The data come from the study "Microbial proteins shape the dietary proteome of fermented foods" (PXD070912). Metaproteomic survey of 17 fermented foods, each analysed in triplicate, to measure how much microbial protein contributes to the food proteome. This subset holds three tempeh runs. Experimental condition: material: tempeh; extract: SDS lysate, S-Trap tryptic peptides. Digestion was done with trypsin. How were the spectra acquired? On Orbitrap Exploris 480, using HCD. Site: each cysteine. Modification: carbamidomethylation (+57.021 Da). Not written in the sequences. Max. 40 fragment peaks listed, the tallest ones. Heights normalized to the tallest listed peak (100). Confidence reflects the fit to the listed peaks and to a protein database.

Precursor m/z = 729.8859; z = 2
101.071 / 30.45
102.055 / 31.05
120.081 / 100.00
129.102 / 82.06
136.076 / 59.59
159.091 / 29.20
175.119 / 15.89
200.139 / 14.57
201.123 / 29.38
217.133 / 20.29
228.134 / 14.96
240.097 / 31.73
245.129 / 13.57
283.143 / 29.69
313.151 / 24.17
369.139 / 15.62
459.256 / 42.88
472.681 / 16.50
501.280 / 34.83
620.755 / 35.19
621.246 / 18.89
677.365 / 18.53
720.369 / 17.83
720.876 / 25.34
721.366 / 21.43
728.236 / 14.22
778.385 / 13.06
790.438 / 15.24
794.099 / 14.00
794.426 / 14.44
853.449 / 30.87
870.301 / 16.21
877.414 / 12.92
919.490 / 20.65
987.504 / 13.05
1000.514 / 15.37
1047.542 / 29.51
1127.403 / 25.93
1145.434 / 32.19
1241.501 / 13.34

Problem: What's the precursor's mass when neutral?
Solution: Computed: 1457.757 Da. Method: (m/z − 1.00728) × 2.

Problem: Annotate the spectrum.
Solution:
mz,ion
459.256,y5
677.365,y7 +AF
790.438,y8 +L
919.490,y9 +E
1047.542,y10 +Q
313.151,b3 +PSQ
853.449,b8
1000.514,b9 +F
129.102,y1-H2O
200.139,y2-H2O
201.123,y2-NH3
720.876,p-H2O(2+)
721.366,p-NH3(2+)
101.071,imm Q
102.055,imm E
120.081,imm F

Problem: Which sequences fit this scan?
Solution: PSQVQELAFPGSAK
Confidence in the match: very high, 99%

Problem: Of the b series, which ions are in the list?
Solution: b3, b8 and b9.

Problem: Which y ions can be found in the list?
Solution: y5, y7, y8, y9 and y10.